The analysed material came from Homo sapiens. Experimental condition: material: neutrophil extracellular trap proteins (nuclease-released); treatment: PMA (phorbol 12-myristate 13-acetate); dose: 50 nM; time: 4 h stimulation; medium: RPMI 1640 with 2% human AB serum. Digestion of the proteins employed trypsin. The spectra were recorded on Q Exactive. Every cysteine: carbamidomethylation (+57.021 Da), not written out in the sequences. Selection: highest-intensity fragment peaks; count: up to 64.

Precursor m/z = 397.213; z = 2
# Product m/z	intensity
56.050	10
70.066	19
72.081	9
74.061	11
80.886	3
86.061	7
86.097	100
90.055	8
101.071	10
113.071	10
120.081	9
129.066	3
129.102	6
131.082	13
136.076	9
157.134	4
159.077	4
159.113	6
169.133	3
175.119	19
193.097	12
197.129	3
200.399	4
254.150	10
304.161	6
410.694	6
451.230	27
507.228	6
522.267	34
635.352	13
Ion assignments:
ion	m/z
y1 +R	175.119
y2 +E	304.161
y3 +F	451.230
y4 +A	522.267
y5 +L	635.352
b2 +GT	159.077
b3-18	254.150
a2	131.082
T immonium	74.061
L/I immonium	86.097
F immonium	120.081
Best match: GTLAFER 99%
Chemical formula: C35H56N10O11
Calculated monoisotopic mass: 792.4130 Da
Matched intensity: 64%
Backbone bonds with an ion: 5 of 6
Protein match: Arachidonate 5-lipoxygenase-activating protein (ALOX5AP, P20292)
Protein's organism: Homo sapiens
Cleavage: one end was not made by the enzyme